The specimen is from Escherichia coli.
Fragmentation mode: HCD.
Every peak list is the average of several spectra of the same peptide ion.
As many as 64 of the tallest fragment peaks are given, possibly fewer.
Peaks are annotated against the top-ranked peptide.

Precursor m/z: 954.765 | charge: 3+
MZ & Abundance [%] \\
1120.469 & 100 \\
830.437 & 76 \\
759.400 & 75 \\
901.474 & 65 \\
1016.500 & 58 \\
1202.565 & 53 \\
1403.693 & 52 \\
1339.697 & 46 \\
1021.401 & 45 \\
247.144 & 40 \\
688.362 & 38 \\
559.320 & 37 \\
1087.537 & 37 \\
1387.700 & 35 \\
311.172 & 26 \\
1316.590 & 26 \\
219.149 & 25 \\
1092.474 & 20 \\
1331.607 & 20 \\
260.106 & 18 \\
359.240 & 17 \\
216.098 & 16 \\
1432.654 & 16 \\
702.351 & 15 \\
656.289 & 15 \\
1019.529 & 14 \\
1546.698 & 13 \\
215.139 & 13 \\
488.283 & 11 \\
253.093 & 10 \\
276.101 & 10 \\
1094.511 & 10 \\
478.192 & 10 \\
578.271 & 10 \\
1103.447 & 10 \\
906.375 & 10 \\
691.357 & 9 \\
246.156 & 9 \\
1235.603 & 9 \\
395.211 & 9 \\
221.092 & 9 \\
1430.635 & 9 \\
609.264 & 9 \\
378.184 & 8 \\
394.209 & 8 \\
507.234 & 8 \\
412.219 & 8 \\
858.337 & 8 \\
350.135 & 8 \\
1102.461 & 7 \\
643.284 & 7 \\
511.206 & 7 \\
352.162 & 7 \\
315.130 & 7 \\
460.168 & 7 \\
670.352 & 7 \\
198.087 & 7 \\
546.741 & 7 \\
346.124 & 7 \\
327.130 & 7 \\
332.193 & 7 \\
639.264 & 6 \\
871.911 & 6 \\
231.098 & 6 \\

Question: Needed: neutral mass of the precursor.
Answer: Subtract 1.00728 from the m/z and multiply the result by 3: 2861.273 Da.

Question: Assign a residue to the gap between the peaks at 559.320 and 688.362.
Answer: The two peaks differ by 129.042; this matches glutamate (E), residue mass 129.043.

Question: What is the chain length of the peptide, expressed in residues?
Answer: 26 residues long.

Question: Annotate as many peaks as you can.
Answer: 1120.469 [b9]; 830.437 [y8]; 759.400 [y7]; 901.474 [y9]; 1016.500 [y10]; 1202.565 [y12]; 1021.401 [b8]; 688.362 [y6]; 559.320 [y5]; 1087.537 [y11]; 311.172 [int(PVN)]; 1316.590 [b11]; 1092.474 [a9]; 1331.607 [y13]; 359.240 [y3]; 216.098 [int(NT)]; 1432.654 [y14]; 656.289 [int(PVNTED)]; 1546.698 [y15]; 488.283 [y4]; 253.093 [int(HD)]; 478.192 [b4]; 1103.447 [b9-NH3]; 906.375 [b7]; 246.156 [y2]; 221.092 [b2]; 1430.635 [b12]; 609.264 [b10²⁺]; 412.219 [int(PVNT)]; 350.135 [b3]; 1102.461 [b9-H2O]; 511.206 [b8²⁺]; 352.162 [int(HDV)]; 315.130 [int(GEQ)]; 460.168 [int(NTED)]; 670.352 [y6-H2O]; 198.087 [int(NT-H2O)]; 346.124 [int(TED)]; 871.911 [y17²⁺]; 231.098 [int(TE)]

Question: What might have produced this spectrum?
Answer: YGEQYQHDVPVNTEDADAAAEAELAR - 99%

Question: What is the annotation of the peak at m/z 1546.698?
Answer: m/z 1546.698 = y15; the last 15 residues (NTEDADAAAEAELAR), charge 1+.

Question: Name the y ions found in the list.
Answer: y2, y3, y4, y5, y6, y7, y8, y9, y10, y11, y12, y13, y14, y15 and y17.

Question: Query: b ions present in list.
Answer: b2, b3, b4, b7, b8, b9, b10, b11 and b12.